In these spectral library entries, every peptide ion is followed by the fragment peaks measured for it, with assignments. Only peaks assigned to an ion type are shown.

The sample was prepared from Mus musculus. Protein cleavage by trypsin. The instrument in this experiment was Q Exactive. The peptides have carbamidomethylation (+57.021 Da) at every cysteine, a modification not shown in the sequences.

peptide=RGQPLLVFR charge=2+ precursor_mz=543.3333
84.0452 14 imm. Q-NH3
86.0972 100 imm. L/I
101.0715 20 imm. Q
112.0876 12 imm. R-NH3
120.0813 63 imm. F
157.1086 11 y_1-H2O
158.0928 16 y_1-NH3
175.1194 60 y_1
183.1501 5 internal PL-CO
185.1653 13 internal LV-CO
197.1033 5 b_2-NH3
199.1804 4 internal LL-CO
211.1444 3 internal PL
213.1607 3 internal LV
227.1760 3 internal LL
276.6650 3 b_5 2+
283.1425 4 internal GQP
305.1625 11 y_2-NH3
325.1621 3 b_3-NH3
342.1890 4 b_3
534.8223 32 parent-NH3 2+
552.3262 5 b_5
665.4092 12 b_6
744.4813 8 y_6
764.4777 5 b_7
883.5521 3 a_8
911.5374 3 b_8
929.5582 4 y_8
Reliability: 0.99

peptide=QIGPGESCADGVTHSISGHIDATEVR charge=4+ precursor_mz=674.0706
212.1036 42 internal GPG
214.1552 81 a_2
224.1398 8 b_2-H2O
225.1243 14 b_2-NH3
242.1498 27 b_2
258.1457 42 internal GVT
274.1880 61 y_2
281.1604 14 b_3-H2O
284.1243 21 internal PGE
341.1463 18 internal GPGE
403.2308 9 y_3
436.2179 14 b_5-NH3
504.2765 26 y_4
564.2735 9 b_6-H2O
575.3174 54 y_5
590.3177 8 y_11-H2O 2+
642.8340 14 y_12 2+
643.3329 19 y_12 2+ M+1
669.8212 25 parent-NH3 4+
670.0703 15 parent-NH3 4+ M+1
690.3425 100 y_6
711.3644 30 y_13 2+
761.8875 31 y_14 2+
803.4250 46 y_7
839.9224 8 y_16 2+
897.4460 20 y_17 2+
932.9692 15 y_18 2+
933.4634 27 y_18 2+ M+1
940.4850 8 y_8
997.5017 18 y_9
1012.9682 16 y_19 2+
1054.4105 8 b_11-H2O
1056.4974 20 y_20 2+
1084.5400 41 y_10
1197.6246 19 y_11
1254.5601 18 b_13-H2O
1284.6595 27 y_12
Reliability: 0.99

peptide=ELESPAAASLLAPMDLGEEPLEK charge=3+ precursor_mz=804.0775
169.0974 17 internal PA
173.1279 3 internal SL-CO
183.1497 7 internal PL-CO
185.0923 3 internal SP
185.1285 5 internal LA
187.0714 4 internal GE
199.0714 10 internal ES-H2O
201.1057 25 internal PM-CO
201.1243 13 internal SL
211.1440 13 internal PL
215.1394 45 a_2
217.0818 6 internal ES
225.1234 18 b_2-H2O
229.0998 9 internal PM
229.1201 3 internal DL
240.1341 21 internal PAA
243.1341 19 b_2
254.1503 3 internal ASL-H2O
256.1289 10 internal SPA
258.1447 17 y_2-H2O
272.1611 3 internal ASL
276.1556 18 y_2
298.2113 4 internal LLA
311.1713 21 internal PAAA
314.2074 4 internal SLL
316.1147 4 internal GEE
340.1871 13 internal EPL
344.1279 69 internal PMD
354.1669 15 b_3-H2O
385.2468 4 internal ASLL
389.2443 4 y_3
398.2038 21 internal PAAAS
415.1662 5 internal APMD
441.1978 13 b_4-H2O
457.2103 18 internal PMDL
486.2937 100 y_4
511.2890 11 internal PAAASL
514.2360 4 internal PMDLG
597.3243 12 y_5-H2O
609.2852 22 b_6-H2O
615.3338 16 y_5
627.3012 4 b_6
629.3064 40 y_11 2+
643.2759 11 internal PMDLGE
680.3262 12 b_7-H2O
698.3370 15 b_7
751.3663 5 b_8-H2O
769.3769 15 b_8
801.4009 64 y_7
838.3976 32 b_9-H2O
856.4003 23 b_9
914.4822 27 y_8
951.4795 18 b_10-H2O
969.4895 6 b_10
1029.5082 38 y_9
1160.5464 17 y_10
1239.6093 11 y_11-H2O
1257.6056 91 y_11
1328.6490 17 y_12
1441.7244 10 y_13
Reliability: 0.99